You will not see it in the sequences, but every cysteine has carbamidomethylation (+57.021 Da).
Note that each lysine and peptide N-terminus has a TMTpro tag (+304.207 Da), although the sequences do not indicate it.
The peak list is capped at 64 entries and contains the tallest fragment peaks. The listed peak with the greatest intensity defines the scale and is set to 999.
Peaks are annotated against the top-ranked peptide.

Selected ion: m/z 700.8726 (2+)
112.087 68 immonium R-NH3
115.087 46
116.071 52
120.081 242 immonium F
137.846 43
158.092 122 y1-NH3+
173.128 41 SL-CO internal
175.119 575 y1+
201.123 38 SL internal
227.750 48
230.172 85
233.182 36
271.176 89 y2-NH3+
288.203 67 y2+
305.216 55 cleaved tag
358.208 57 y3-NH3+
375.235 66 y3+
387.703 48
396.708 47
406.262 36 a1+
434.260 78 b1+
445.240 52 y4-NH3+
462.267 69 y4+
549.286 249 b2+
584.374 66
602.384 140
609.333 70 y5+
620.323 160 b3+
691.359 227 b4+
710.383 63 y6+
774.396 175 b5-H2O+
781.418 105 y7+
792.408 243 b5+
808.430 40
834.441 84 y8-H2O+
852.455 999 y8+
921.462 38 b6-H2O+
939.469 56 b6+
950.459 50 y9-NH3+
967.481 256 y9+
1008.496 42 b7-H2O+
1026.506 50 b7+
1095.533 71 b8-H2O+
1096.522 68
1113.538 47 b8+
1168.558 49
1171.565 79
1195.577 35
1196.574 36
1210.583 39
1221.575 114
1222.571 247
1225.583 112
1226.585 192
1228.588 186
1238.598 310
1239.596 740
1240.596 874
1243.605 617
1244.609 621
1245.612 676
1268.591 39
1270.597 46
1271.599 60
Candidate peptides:
1. EDAATFSSLR (99%)
PTMs: only the fixed ones
Molecular formula: C54[13C]7H98N14[15N]2O21
Monoisotopic mass: 1399.7268 Da
Error: +2.7 ppm
Matched intensity: 44%
Bond coverage: 9 of 9
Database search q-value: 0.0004

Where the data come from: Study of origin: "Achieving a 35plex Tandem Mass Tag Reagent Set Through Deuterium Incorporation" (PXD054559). The sample material stems from Homo sapiens. Recorded for this sample: material: cells. The peptides come from proteins digested with trypsin. Fragmentation = HCD.